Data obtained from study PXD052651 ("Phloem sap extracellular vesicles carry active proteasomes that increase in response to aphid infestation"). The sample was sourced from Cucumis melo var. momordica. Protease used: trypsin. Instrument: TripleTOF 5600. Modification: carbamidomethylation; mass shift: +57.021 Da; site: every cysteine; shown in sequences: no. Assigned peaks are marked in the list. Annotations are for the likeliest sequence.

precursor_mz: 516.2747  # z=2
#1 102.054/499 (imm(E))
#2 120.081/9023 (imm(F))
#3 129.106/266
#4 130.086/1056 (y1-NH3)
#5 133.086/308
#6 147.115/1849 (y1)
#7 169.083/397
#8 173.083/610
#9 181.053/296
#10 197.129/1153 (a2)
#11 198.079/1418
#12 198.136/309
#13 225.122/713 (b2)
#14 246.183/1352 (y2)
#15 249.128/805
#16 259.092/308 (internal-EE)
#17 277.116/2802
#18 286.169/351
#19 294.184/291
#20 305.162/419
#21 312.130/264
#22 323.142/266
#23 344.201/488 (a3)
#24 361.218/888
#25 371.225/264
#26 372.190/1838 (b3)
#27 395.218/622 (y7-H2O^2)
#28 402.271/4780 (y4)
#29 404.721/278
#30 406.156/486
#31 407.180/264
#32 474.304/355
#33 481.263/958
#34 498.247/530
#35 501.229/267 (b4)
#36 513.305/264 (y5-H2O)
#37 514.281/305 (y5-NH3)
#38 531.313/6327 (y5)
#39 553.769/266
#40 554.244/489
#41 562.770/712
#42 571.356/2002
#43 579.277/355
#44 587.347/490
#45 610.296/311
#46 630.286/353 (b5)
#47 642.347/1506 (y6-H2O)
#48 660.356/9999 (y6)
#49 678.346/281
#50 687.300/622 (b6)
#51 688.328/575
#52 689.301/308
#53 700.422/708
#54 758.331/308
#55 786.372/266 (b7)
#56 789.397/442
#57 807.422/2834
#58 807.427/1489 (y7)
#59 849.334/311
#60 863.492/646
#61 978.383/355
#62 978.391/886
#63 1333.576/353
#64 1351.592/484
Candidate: [Gln->pyro-Glu]-QLFEEGVVK, probability 0.99
Modified residues: cyclisation to pyroglutamate on the N-terminus
Chemical formula: C48H74N10O15
Mass error: +1.3 ppm
Explained intensity: 63%
Cleavages seen: 7 of 8
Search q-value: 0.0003
Observed mass: 1030.535 Da